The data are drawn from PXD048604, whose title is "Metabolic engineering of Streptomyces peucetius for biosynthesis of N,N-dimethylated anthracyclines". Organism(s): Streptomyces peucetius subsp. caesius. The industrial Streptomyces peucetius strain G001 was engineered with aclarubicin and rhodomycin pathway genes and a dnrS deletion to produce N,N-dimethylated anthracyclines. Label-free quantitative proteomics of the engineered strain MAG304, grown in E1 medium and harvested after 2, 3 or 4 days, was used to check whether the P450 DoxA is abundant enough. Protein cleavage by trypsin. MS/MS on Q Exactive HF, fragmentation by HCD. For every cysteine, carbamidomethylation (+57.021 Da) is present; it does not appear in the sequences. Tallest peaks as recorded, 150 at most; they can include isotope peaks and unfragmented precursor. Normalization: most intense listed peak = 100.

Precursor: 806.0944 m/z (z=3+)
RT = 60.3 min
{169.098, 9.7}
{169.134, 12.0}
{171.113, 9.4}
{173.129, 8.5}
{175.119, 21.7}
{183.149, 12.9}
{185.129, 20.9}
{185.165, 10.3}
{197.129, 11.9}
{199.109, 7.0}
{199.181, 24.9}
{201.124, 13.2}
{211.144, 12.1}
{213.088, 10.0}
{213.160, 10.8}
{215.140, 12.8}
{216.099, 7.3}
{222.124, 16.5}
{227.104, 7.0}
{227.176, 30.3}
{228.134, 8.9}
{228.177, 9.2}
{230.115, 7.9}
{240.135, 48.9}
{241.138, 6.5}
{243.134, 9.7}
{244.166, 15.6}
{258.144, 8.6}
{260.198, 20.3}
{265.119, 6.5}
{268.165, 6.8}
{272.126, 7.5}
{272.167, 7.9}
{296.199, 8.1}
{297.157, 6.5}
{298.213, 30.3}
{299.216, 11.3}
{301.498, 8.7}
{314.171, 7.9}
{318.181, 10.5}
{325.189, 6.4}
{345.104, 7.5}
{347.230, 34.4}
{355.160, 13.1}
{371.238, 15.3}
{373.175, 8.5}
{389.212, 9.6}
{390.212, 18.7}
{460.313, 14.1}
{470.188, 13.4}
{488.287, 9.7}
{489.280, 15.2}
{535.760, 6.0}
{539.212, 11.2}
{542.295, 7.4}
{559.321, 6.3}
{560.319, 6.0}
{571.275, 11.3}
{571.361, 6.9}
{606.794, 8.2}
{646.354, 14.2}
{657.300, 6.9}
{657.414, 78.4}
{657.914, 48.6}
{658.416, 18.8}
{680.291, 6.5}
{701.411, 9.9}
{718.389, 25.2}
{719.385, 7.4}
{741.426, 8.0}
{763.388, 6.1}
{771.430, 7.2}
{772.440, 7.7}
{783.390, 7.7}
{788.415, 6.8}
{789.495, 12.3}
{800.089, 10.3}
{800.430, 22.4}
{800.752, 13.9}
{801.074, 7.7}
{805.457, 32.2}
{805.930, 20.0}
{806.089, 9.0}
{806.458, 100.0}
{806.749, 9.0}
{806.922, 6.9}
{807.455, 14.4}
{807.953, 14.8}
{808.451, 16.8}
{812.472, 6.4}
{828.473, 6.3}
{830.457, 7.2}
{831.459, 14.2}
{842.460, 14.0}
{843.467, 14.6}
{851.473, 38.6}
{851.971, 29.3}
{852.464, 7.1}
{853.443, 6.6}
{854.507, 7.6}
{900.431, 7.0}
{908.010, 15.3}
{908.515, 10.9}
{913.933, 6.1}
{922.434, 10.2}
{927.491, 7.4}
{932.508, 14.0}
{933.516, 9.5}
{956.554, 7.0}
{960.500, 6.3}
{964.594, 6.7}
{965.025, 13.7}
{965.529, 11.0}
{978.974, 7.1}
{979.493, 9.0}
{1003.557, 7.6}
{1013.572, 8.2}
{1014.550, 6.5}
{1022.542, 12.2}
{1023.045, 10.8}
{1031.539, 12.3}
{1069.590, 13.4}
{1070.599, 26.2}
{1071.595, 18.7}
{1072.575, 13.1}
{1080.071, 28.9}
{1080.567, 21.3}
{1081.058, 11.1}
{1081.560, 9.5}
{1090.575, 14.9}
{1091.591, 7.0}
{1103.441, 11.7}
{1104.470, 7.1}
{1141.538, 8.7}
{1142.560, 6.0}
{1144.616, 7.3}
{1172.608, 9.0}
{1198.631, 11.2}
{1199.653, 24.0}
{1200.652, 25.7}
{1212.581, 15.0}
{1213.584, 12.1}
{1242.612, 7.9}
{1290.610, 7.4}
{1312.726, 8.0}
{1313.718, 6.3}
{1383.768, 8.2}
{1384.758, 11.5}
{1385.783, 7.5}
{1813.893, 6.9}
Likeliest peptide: EKDDNLSGEDIREGLTAIISIK (fairly high, 90%)
PTMs: none; Formula: C102H174N28O39; Intensity explained: 32%; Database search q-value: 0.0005; Observed mass: 2415.261 Da; Residues the ladder does not order: E1-K2, S7-D10, I11-A17, I21-K22
Peak annotations:
240.135	b2-18
241.138	b2-18+i
258.144	b2
260.198	y2
298.213	internal AII
299.216	internal AII+i
345.104	internal DDN
347.230	y3
355.160	b3-18
373.175	b3
460.313	y4
470.188	b4-18
657.414	y12^2
657.914	y12^2+i
658.416	y12^2+2i
800.089	parent-18^3
800.430	parent-17^3
806.089	parent^3
842.460	y16-18^2
851.473	y16^2
851.971	y16^2+i
908.010	y17^2
908.515	y17^2+i
913.933	b17-17^2
922.434	b17^2
965.025	y18^2
965.529	y18^2+i
978.974	b18^2
1022.542	y19^2
1023.045	y19^2+i
1080.071	y20^2
1080.567	y20^2+i
1103.441	b10